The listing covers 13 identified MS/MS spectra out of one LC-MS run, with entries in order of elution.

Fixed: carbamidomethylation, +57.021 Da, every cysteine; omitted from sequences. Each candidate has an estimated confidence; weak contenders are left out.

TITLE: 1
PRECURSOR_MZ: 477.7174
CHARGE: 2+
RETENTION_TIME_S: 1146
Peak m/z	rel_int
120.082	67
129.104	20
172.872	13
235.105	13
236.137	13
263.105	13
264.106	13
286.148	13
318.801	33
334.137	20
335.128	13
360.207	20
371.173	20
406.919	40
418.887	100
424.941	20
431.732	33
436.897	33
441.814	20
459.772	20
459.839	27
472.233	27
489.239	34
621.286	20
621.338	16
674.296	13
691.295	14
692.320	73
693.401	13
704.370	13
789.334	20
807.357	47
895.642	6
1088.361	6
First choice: FDADEMVK
Reliability: high
PTMs: none
Mass error: +4.0 ppm
Observed mass: 953.420 Da
Order not shown by the fragments: D4-K8
What each peak is: 120.082 is immonium F | 235.105 is a2 | 263.105 is b2 | 334.137 is b3 | 489.239 is y4-NH3 | 621.286 is y5 | 692.320 is y6 | 789.334 is y7-H2O | 807.357 is y7

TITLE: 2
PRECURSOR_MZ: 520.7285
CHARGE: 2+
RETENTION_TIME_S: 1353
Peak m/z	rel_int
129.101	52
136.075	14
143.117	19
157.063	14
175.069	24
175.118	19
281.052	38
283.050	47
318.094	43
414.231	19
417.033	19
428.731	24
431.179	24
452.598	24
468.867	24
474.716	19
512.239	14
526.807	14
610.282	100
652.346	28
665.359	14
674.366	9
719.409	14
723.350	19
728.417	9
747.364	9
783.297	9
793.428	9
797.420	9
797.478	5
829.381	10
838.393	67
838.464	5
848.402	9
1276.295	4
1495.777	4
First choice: DSDICQFR
Reliability: very high
PTMs: only the fixed ones
Mass error: +3.0 ppm
Observed mass: 1039.442 Da
Order not shown by the fragments: D1-S2, C5-F7
What each peak is: 175.069 is a2 | 175.118 is y1 | 318.094 is b3 | 431.179 is b4 | 610.282 is y4 | 723.350 is y5 | 838.393 is y6

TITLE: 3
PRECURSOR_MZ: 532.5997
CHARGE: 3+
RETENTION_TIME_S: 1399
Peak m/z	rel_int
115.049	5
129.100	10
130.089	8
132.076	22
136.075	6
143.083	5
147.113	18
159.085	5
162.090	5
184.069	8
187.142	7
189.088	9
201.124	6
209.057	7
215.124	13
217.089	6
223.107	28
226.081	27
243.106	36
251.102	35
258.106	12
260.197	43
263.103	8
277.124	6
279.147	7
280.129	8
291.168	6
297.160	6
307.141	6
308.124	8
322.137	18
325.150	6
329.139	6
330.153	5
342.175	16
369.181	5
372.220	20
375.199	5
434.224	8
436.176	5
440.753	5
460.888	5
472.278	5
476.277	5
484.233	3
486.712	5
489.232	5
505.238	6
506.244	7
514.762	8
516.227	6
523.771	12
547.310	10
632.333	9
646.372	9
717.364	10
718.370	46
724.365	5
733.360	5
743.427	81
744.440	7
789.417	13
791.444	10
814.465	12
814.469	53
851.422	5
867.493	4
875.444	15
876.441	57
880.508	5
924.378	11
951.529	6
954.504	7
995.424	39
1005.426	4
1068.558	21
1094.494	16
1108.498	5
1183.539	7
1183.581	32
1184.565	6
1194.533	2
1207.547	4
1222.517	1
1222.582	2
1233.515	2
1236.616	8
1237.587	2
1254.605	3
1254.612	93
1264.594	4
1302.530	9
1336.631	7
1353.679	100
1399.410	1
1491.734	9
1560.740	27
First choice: NQVADNYYRPDLK
Reliability: very high
PTMs: none
Mass error: +2.1 ppm
Observed mass: 1594.777 Da
Order not shown by the fragments: N1-Q2, Y8-R9, P10-D11
What each peak is: 130.089 is y1-NH3 | 136.075 is immonium Y | 147.113 is y1 | 226.081 is b2-NH3 | 243.106 is b2 | 260.197 is y2 | 325.150 is b3-NH3 | 342.175 is b3 | 472.278 is y4 | 791.444 is y6 | 954.504 is y7 | 1068.558 is y8 | 1183.581 is y9 | 1236.616 is y10-H2O | 1237.587 is y10-NH3 | 1254.612 is y10 | 1353.679 is y11

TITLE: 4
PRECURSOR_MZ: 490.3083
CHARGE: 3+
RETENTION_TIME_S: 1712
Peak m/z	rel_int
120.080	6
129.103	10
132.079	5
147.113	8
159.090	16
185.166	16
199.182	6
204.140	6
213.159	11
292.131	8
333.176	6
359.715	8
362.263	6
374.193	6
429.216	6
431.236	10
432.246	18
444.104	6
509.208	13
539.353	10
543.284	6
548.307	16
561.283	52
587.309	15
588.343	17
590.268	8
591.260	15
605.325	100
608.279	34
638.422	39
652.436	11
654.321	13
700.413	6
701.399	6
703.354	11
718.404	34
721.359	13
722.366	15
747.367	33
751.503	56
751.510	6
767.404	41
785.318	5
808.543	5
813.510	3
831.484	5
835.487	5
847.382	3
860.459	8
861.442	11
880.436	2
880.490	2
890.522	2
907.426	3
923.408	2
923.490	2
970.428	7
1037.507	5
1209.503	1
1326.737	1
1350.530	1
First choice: VIKPTVLIGTSGVGK
Reliability: very high
PTMs: none
Mass error: +0.4 ppm
Observed mass: 1467.903 Da
Order not shown by the fragments: V1-I2, K3-T5, T10-G14
What each peak is: 129.103 is y1-H2O | 147.113 is y1 | 185.166 is a2 | 213.159 is b2 | 359.715 is y8²⁺ | 539.353 is b5 | 548.307 is y6 | 587.309 is y7-H2O | 605.325 is y7 | 638.422 is b6 | 718.404 is y8 | 751.510 is b7 | 831.484 is y9

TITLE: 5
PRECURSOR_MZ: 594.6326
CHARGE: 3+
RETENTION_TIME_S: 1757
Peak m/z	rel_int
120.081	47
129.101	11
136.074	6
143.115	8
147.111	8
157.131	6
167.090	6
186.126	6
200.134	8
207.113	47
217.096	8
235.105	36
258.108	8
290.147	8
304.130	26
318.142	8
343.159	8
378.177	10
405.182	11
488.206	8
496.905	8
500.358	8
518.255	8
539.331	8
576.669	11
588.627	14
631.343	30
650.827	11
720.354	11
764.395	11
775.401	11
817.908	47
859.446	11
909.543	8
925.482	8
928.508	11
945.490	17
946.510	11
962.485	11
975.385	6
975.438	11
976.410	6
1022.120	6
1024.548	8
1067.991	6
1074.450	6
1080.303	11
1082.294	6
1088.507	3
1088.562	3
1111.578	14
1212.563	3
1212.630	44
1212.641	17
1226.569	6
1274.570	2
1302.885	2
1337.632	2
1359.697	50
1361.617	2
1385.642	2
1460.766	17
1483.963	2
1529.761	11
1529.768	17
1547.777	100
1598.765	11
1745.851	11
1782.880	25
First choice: FSSTFTSDGTHNLIVR
Reliability: very high
PTMs: none
Mass error: +0.9 ppm
Observed mass: 1780.876 Da
Order not shown by the fragments: G9-N12, L13-R16
What each peak is: 120.081 is immonium F | 207.113 is a2 | 217.096 is b2-H2O | 235.105 is b2 | 304.130 is b3-H2O | 405.182 is b4-H2O | 500.358 is y4 | 588.627 is precursor-H2O³⁺ | 817.908 is y15²⁺ | 909.543 is y8 | 1024.548 is y9 | 1111.578 is y10 | 1212.630 is y11 | 1359.697 is y12 | 1460.766 is y13 | 1529.768 is y14-H2O | 1547.777 is y14

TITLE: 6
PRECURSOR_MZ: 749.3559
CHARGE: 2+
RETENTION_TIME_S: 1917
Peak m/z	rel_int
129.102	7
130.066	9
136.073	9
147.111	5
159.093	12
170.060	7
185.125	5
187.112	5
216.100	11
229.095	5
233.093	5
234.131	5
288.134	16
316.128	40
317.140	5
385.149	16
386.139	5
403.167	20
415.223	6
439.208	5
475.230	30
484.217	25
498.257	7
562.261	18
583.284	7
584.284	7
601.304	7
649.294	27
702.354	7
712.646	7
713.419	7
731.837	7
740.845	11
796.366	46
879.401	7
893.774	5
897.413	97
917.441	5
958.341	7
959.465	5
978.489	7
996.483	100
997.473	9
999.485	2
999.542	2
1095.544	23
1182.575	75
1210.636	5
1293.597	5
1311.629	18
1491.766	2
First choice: WESVVTFSSPCAK
Reliability: very high
PTMs: only the fixed ones
Mass error: +0.2 ppm
Observed mass: 1496.697 Da
Order not shown by the fragments: P10-A12
What each peak is: 129.102 is y1-H2O | 147.111 is y1 | 159.093 is immonium W | 288.134 is a2 | 316.128 is b2 | 385.149 is b3-H2O | 403.167 is b3 | 475.230 is y4 | 484.217 is b4-H2O | 562.261 is y5 | 583.284 is b5-H2O | 601.304 is b5 | 649.294 is y6 | 702.354 is b6 | 740.845 is precursor-NH3²⁺ | 796.366 is y7 | 879.401 is y8-H2O | 897.413 is y8 | 978.489 is y9-H2O | 996.483 is y9 | 1095.544 is y10 | 1182.575 is y11 | 1293.597 is y12-H2O | 1311.629 is y12

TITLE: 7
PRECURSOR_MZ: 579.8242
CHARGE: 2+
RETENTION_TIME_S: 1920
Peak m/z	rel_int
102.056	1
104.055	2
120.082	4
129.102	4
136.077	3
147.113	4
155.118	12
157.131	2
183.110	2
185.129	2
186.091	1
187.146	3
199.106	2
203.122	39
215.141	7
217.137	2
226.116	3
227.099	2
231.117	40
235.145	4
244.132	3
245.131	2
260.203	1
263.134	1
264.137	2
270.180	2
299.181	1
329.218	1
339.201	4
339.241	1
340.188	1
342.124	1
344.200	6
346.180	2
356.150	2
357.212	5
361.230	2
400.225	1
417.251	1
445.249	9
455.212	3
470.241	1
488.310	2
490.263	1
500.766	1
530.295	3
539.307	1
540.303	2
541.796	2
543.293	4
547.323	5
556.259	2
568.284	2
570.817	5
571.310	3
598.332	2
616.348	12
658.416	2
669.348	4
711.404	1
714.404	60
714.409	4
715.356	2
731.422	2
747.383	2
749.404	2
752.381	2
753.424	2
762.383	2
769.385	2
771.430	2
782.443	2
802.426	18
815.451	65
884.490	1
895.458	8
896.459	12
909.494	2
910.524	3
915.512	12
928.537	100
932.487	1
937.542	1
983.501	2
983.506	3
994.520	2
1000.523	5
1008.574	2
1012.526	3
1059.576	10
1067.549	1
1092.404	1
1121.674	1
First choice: VMITPEEVIK
Reliability: very high
PTMs: none
Mass error: -2.4 ppm
Observed mass: 1157.634 Da
Order not shown by the fragments: P5-E6, E7-I9
What each peak is: 102.056 is immonium E | 104.055 is immonium M | 129.102 is y1-H2O | 147.113 is y1 | 187.146 is int. IT-CO | 199.106 is int. TP | 203.122 is a2 | 215.141 is int. IT | 217.137 is int. MI-CO | 231.117 is b2 | 245.131 is int. MI | 344.200 is b3 | 346.180 is int. MIT | 417.251 is a4 | 445.249 is b4 | 455.212 is int. PEEV | 488.310 is y4 | 530.295 is y9²⁺ | 570.817 is precursor-H2O²⁺ | 571.310 is precursor-NH3²⁺ | 714.404 is y6 | 815.451 is y7 | 910.524 is y8-H2O | 928.537 is y8 | 994.520 is b9-H2O | 1059.576 is y9

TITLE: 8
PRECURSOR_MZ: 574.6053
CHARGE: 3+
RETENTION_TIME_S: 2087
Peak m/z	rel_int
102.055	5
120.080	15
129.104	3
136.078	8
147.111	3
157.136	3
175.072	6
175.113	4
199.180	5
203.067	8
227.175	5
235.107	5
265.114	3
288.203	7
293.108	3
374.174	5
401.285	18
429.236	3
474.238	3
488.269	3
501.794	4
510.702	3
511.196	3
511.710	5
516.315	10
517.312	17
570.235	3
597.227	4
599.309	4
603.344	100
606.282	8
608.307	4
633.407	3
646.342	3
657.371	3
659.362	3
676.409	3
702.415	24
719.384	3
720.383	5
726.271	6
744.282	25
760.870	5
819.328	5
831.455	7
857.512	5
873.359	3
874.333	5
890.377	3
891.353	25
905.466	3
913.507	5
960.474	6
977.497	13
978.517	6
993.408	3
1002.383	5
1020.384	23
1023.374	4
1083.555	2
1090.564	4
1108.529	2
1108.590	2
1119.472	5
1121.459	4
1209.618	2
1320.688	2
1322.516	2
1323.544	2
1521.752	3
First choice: DSSSHTEFEVSDLLR
Reliability: very high
PTMs: none
Mass error: +2.1 ppm
Observed mass: 1720.794 Da
Order not shown by the fragments: D1-S2, S3-E7, L14-R15
What each peak is: 102.055 is immonium E | 120.080 is immonium F | 175.072 is a2 | 199.180 is int. LL-CO | 203.067 is b2 | 227.175 is int. LL | 288.203 is y2 | 401.285 is y3 | 429.236 is int. SDLL | 510.702 is b9²⁺ | 516.315 is y4 | 597.227 is b6-H2O | 603.344 is y5 | 702.415 is y6 | 726.271 is b7-H2O | 744.282 is b7 | 831.455 is y7 | 891.353 is b8 | 978.517 is y8 | 1002.383 is b9-H2O | 1020.384 is b9 | 1119.472 is b10

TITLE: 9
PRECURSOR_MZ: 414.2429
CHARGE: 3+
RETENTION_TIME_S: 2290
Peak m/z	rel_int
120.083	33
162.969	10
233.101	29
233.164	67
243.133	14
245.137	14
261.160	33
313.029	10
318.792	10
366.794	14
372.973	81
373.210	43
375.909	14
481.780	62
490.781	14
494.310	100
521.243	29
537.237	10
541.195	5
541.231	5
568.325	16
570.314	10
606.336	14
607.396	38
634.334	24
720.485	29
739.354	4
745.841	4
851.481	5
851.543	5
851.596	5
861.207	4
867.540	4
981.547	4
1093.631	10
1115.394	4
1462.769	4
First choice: FLEMILPHIK
Reliability: very high
PTMs: none
Mass error: +1.5 ppm
Observed mass: 1239.707 Da
Order not shown by the fragments: E3-M4, P7-K10
What each peak is: 120.083 is immonium F | 233.164 is a2 | 243.133 is int. LE | 261.160 is b2 | 481.780 is y8-H2O²⁺ | 490.781 is y8²⁺ | 494.310 is y4 | 521.243 is b4 | 606.336 is a5 | 607.396 is y5 | 634.334 is b5 | 720.485 is y6 | 1093.631 is y9

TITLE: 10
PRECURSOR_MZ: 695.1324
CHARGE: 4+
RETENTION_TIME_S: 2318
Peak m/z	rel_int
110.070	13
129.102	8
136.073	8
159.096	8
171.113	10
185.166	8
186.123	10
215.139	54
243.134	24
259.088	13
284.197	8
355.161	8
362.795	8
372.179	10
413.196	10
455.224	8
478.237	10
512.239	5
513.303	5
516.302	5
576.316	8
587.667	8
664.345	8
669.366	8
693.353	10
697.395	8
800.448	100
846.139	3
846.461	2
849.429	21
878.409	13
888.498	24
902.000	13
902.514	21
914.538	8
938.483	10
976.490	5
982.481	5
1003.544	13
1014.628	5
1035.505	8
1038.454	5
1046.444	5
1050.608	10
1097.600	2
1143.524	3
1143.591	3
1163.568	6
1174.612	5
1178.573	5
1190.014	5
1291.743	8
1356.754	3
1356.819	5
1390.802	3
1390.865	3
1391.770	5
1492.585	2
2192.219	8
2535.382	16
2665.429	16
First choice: IEETIGFGKPTVDVAGIHIPSINLEK
Reliability: high
PTMs: none
Mass error: -0.2 ppm
Observed mass: 2776.500 Da
Order not shown by the fragments: I1-E2, T4-I5, G6-K9, P10-D13, A15-I17, H18-I19, P20-K26
What each peak is: 110.070 is immonium H | 129.102 is y1-H2O | 215.139 is a2 | 243.134 is b2 | 372.179 is b3 | 800.448 is y7 | 902.000 is y17²⁺ | 1050.608 is y9 | 1291.743 is y12 | 1390.802 is y13 | 2192.219 is y21 | 2535.382 is y24

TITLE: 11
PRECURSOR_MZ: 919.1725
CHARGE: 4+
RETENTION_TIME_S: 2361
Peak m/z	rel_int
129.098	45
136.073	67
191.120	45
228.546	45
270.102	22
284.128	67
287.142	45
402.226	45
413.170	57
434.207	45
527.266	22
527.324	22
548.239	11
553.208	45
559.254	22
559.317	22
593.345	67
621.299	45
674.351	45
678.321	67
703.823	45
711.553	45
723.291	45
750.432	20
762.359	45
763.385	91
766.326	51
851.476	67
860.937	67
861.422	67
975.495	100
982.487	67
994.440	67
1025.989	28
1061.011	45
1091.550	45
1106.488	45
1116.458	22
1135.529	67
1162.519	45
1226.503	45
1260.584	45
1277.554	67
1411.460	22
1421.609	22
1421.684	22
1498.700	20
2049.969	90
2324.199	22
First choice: HPQWQTDTPADEFAAEESLNDSLKDVQDMSLR
Reliability: high
PTMs: none
Mass error: -0.8 ppm
Observed mass: 3672.661 Da
Order not shown by the fragments: H1-T8, P9-A10, E12-F13, A15-E17, S18-L23, K24-Q27, D28-R32
What each peak is: 621.299 is y5 | 860.937 is y15²⁺ | 994.440 is b8 | 1061.011 is y19²⁺ | 1091.550 is y9 | 1162.519 is b10 | 1226.503 is b22-H2O²⁺ | 1277.554 is b11 | 2049.969 is y18

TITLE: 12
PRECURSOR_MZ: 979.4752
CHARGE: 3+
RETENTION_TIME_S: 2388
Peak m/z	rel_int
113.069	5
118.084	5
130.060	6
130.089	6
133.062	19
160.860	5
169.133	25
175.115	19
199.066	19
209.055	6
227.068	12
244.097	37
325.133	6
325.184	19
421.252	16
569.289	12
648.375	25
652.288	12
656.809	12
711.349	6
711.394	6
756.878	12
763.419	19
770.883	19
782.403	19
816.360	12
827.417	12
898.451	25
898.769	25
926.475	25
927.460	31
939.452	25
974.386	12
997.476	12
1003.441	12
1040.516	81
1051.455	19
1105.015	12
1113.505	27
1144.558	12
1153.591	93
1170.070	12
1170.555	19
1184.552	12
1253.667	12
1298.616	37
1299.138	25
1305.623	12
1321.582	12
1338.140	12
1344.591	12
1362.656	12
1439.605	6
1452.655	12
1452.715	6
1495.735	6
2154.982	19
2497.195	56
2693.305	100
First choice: DQPVGTIAAYDHASEEVLNYDQVFVR
Reliability: high
PTMs: none
Mass error: +1.7 ppm
Observed mass: 2935.404 Da
Order not shown by the fragments: D1-Q2, G5-T6, A9-V17, Q22-V23, F24-R26
What each peak is: 227.068 is b2-NH3 | 244.097 is b2 | 325.184 is int. QPV | 421.252 is y3 | 648.375 is y5 | 763.419 is y6 | 782.403 is b8 | 926.475 is y7 | 997.476 is b19-NH3²⁺ | 1040.516 is y8 | 1105.015 is y19-NH3²⁺ | 1113.505 is y19²⁺ | 1153.591 is y9 | 1170.070 is y20²⁺ | 1298.616 is y23²⁺ | 1338.140 is y24-H2O²⁺ | 2154.982 is y18 | 2497.195 is y22 | 2693.305 is y24

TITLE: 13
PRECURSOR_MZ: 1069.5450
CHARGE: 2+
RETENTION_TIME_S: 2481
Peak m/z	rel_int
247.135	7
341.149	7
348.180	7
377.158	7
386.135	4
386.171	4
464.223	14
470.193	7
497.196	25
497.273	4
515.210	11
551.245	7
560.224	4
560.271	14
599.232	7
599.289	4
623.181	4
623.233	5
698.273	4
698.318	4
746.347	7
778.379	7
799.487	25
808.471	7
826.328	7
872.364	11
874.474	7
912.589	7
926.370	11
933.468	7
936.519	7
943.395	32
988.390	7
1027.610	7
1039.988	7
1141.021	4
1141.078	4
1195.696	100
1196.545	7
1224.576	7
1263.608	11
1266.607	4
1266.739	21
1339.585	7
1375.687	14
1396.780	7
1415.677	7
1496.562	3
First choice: EGDNVVEEAPADIPSLLELK
Reliability: high
PTMs: none
Mass error: -1.7 ppm
Observed mass: 2137.075 Da
Order not shown by the fragments: E1-V5, V6-E8, P10-A11, P14-K20
What each peak is: 497.196 is b5-H2O | 515.210 is b5 | 799.487 is y7 | 872.364 is b8 | 912.589 is y8 | 926.370 is b9-NH3 | 943.395 is b9 | 1027.610 is y9 | 1195.696 is y11 | 1266.739 is y12 | 1339.585 is b13

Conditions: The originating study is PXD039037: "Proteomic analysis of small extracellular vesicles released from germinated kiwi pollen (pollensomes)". In terms of species, the sample is from Actinidia chinensis. Extracellular vesicles (pollensomes) were isolated from the medium of kiwi pollen germinated in vitro and profiled by proteomics. The aim was to characterise the vesicle proteome and its markers such as ALIX homolog. Experimental condition: material: extracellular vesicles from pollen; treatment: germinated pollen; medium: germination medium (10% sucrose, boric acid, calcium nitrate). The proteins had been digested by trypsin. Analysis was carried out on TripleTOF 6600.